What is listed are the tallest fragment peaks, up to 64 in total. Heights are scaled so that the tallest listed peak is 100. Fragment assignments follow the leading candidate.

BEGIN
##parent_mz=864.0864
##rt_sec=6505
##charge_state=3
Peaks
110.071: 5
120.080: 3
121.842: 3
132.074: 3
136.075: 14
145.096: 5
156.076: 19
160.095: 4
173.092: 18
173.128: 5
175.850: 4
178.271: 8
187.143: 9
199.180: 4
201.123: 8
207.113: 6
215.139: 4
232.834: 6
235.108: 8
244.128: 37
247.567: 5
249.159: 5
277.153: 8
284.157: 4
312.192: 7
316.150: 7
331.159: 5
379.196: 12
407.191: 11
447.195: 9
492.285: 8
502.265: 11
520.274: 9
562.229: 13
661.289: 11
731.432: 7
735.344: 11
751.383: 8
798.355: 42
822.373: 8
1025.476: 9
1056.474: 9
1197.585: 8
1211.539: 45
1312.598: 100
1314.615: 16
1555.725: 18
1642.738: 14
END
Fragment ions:
- y1 +H, 156.076
- y4 +SGF, 447.195
- y5 +D, 562.229
- y6 +V, 661.289
- y7 +H, 798.355
- y9 +NI, 1025.476
- y11 +GE, 1211.539
- y12 +T, 1312.598
- y16, 1642.738
- b2 +TA, 173.092
- b3 +A, 244.128
- b4 +Y, 407.191
- b5 +L, 520.274
- b5-H2O, 502.265
- a2, 145.096
- a4, 379.196
- internal LS-CO, 173.128
- internal LS, 201.123
- internal AY-CO, 207.113
- internal AY, 235.108
- internal YL-CO, 249.159
- internal YL, 277.153
- internal LSD, 316.150
- internal SSGV, 331.159
- immonium H, 110.071
- immonium F, 120.080
- immonium Y, 136.075
Rank 1: TAAYLLSDLSSGVTGENIHVDSGFH (confidence 99%)
PTMs: none | Elemental formula: C113H172N30O40 | Precursor mass error: +1.0 ppm | Neutral mass: 2589.237 Da | Peptide ends: one end was not made by the enzyme | Residues the ladder does not order: T1-A2, L6-L9, S10-V13, G15-E16, N17-I18, S22-F24

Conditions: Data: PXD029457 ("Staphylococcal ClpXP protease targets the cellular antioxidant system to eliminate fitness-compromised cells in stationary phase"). This sample is of Staphylococcus aureus origin. Proteolytic enzyme: trypsin. The instrument in this experiment was Orbitrap Fusion Lumos.